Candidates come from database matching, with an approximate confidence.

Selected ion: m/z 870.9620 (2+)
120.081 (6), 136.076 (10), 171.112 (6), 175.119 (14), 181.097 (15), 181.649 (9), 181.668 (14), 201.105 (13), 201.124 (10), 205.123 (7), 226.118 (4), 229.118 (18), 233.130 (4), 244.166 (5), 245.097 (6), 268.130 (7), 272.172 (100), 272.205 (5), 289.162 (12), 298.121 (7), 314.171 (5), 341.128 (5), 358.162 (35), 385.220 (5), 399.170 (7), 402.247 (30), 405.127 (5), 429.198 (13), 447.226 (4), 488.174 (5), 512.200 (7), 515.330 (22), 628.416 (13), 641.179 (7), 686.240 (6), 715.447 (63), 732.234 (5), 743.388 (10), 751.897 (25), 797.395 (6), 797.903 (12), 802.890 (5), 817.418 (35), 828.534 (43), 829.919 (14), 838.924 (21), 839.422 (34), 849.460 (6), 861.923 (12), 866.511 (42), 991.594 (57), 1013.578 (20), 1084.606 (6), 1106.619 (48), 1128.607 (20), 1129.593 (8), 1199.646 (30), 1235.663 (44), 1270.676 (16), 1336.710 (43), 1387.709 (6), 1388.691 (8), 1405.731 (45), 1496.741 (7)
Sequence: LDELAADFPAVVLDPR (99%)
Elemental formula: C79H125N19O25; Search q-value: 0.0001; Protein: L-lysine-epsilon aminotransferase (lat, P9WQ77); Location: 368-383; Species: Mycobacterium tuberculosis
Peak annotations: {"175.119": "y1+", "272.172": "y2+", "866.511": "y8+", "1013.578": "y9+", "1128.607": "y10+", "1199.646": "y11+", "1270.676": "y12+", "229.118": "b2+", "358.162": "b3+", "1336.710": "b13-H2O+", "201.124": "a2+", "314.171": "int(ELA)", "429.198": "int(DELA)", "120.081": "immonium F"}
Apparently also in the isolation window: M[Oxidation]PC[Carbamidomethyl]TEDYLSLILNR (2+, m/z 870.92): b2+ 245.097, y2+ 289.162, y3+ 402.247, b3+ 405.127, y4+ 515.330, y5+ 628.416, y6+ 715.447, y7+ 828.534, y8+ 991.594, y9+ 1106.619, y10+ 1235.663, y12+ 1496.741

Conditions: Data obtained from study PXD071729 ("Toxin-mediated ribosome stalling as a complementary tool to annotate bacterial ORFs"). Taxonomy: Mycobacterium tuberculosis H37Rv. Digestion: trypsin. Which instrument? Orbitrap Eclipse.